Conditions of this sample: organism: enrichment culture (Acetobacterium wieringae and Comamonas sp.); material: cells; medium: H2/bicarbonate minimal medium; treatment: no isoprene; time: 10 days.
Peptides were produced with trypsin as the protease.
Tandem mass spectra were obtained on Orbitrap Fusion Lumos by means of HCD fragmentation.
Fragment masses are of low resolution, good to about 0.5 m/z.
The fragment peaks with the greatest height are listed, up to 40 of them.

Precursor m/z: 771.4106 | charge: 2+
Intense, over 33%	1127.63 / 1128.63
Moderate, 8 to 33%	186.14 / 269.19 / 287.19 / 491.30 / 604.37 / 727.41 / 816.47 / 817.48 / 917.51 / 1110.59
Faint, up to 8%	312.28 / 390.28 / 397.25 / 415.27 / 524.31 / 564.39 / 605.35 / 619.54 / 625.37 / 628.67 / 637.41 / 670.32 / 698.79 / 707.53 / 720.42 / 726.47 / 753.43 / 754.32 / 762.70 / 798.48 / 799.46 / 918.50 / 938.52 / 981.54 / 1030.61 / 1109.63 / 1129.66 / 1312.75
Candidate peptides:
1) GATGKPLTPDITNEK	0.99
Modified residues: none
Molecular formula: C66H112N18O24
Bonds covered: 10 of 14
Measured neutral mass: 1540.807 Da
Ion assignments:
ion	m/z
y10	1127.63
y10 isotope	1128.63
y7	816.47
b4	287.19
b4-H2O	269.19
y8	917.51
y4	491.30
y5	604.37
y7 isotope	817.48
y10-NH3	1110.59
b5-H2O	397.25
y10-H2O	1109.63
b8	726.47
y3	390.28
y10++	564.39
b7	625.37
b5	415.27
y8 isotope	918.50
b10	938.52
y9	1030.61
y7-NH3	799.46
y5 isotope	605.35
y11-H2O++	619.54
y7-H2O	798.48
y13++	707.53
y12	1312.75